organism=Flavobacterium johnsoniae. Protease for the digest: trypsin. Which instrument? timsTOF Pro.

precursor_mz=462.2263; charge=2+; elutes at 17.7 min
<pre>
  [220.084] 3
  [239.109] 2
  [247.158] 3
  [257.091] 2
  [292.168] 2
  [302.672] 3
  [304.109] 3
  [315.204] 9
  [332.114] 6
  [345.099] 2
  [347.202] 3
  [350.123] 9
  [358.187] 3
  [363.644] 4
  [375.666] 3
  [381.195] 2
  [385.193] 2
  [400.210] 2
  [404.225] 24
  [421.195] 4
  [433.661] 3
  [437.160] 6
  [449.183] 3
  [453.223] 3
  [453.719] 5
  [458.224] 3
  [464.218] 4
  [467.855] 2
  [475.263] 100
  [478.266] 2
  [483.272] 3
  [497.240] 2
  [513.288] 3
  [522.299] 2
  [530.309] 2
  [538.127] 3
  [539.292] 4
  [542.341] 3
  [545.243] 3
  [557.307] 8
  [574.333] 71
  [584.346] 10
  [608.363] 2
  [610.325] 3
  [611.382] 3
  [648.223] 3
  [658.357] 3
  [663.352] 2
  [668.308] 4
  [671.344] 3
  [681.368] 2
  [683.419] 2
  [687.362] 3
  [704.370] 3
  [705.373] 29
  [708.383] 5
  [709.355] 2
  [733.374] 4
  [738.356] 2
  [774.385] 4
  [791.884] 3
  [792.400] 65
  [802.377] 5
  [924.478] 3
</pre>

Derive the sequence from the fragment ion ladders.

Precursor neutral mass is 922.438 Da (m/z 462.2263, charge state 2+).

y series, reading in from the C-terminus, initial value water plus a proton (19.018):
y(n) 347.202: +328.184 = an open gap
y(n) 404.225: +57.023 = G
y(n) 475.263: +71.038 = A
y(n) 574.333: +99.070 = V
y(n) 705.373: +131.040 = M
y(n) 792.400: +87.027 = S
End of the y ladder to MH+: 131.05 = M

Start at 1.007 (a proton) and follow the b series from the N-terminus:
b(n) 350.123: +349.116 = an open gap
b(n) 449.183: +99.060 = V

What the steps support is MSMVAG[gap 328.184]; they leave the rest open.

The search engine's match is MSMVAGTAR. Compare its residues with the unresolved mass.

- TAR: calculated 328.186, observed 328.184
The whole peptide comes to 922.436 Da, against 922.438 measured.

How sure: 99%
Ions assigned: y3 at 347.202, y4 at 404.225, y5 at 475.263, y6 at 574.333, y7 at 705.373, y8 at 792.400, b3 at 350.123, b4 at 449.183, y6-NH3 at 557.307, y7-H2O at 687.362, y8-H2O at 774.385, b3-H2O at 332.114, a4 at 421.195, precursor-H2O(2+) at 453.223, precursor-NH3(2+) at 453.719